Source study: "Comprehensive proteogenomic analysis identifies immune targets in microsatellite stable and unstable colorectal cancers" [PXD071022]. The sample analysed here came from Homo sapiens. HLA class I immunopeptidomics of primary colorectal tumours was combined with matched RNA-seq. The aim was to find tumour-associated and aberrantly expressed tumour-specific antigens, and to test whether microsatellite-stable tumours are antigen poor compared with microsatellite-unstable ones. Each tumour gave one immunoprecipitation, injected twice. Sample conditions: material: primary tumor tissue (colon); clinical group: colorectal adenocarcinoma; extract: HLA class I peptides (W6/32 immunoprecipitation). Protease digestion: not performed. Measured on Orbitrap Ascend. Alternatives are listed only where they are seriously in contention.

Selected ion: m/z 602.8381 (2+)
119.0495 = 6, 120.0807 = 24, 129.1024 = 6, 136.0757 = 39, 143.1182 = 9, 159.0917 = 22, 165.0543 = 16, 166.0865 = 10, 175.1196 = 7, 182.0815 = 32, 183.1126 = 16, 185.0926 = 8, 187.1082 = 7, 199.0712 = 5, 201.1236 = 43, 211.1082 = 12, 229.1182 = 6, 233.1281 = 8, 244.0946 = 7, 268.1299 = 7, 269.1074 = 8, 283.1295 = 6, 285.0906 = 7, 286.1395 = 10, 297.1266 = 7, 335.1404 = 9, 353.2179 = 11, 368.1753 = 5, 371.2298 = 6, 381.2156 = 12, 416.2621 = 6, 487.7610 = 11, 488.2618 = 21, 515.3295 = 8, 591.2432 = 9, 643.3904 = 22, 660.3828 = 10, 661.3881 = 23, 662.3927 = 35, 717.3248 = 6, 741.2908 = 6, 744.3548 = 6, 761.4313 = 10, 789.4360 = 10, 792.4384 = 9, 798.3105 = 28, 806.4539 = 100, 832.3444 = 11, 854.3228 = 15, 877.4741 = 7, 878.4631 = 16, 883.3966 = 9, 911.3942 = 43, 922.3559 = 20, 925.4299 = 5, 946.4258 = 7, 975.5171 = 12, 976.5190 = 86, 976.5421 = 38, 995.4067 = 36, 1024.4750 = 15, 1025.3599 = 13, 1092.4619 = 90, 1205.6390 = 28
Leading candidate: EVGIYQVQLR
How sure: 99%
Other candidates: none
Molecular formula: C54H89N15O16
Calculated mass: 1203.6612 Da
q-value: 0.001
Neutral mass: 1203.662 Da
Order not fixed by the main ion series: E1-V2, Q8-L9
Peak labels:
136.0757 Imm-Y
175.1196 y1+
201.1236 a2+
211.1082 b2-H2O+
229.1182 b2+
268.1299 b3-H2O+
286.1395 b3+
381.2156 b4-H2O+
416.2621 y3+
515.3295 y4+
643.3904 y5+
806.4539 y6+